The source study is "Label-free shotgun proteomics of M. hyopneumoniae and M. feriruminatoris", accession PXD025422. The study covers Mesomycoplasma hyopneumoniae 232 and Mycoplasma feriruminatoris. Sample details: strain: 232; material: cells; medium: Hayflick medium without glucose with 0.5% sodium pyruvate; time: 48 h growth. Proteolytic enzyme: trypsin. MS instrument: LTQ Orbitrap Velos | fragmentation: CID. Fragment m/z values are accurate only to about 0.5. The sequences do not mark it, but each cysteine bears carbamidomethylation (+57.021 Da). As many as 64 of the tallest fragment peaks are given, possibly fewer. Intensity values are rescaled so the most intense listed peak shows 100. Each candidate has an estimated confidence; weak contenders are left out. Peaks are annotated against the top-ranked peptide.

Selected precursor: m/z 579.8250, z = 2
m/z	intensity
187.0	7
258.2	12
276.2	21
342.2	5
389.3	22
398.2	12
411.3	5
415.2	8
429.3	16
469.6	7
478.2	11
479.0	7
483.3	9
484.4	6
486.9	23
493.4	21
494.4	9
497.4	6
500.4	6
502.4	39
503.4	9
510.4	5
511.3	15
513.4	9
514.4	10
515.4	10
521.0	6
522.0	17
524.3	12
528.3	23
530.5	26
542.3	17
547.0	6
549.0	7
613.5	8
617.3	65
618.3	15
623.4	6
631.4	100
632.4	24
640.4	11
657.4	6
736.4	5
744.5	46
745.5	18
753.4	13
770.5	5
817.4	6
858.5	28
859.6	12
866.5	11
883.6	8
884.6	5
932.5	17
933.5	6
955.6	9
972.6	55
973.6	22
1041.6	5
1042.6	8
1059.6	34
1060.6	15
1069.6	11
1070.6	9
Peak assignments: 276.2 [y2] | 389.3 [y3] | 502.4 [y4] | 631.4 [y5] | 744.5 [y6] | 858.5 [y7] | 972.6 [y8] | 486.9 [y8(2+)] | 1059.6 [y9] | 530.5 [y9(2+)] | 187.0 [b2] | 415.2 [b4] | 528.3 [b5] | 657.4 [b6] | 770.5 [b7] | 883.6 [b8] | 258.2 [y2-18] | 955.6 [y8-17] | 1041.6 [y9-18] | 1042.6 [y9-17] | 398.2 [b4-17] | 510.4 [b5-18] | 511.3 [b5-17] | 640.4 [b6-17] | 753.4 [b7-17] | 866.5 [b8-17] | 500.4 [a5] | 503.4 [y4 M+1] | 632.4 [y5 M+1] | 745.5 [y6 M+1] | 859.6 [y7 M+1] | 884.6 [b8 M+1] | 973.6 [y8 M+1] | 1060.6 [y9 M+1]
Top hit: VSNNLELIEK, firm
Monoisotopic mass: 1157.6292 Da
Precursor error: +5.4 ppm
Share of listed intensity explained: 65%
Backbone bonds with an ion: 8 of 9
From protein: Membrane protein P80 (mhp363, Q600U1)
Protein positions: 369-378
Precursor neutral mass: 1157.635 Da
Residues whose order the peaks leave open: E9-K10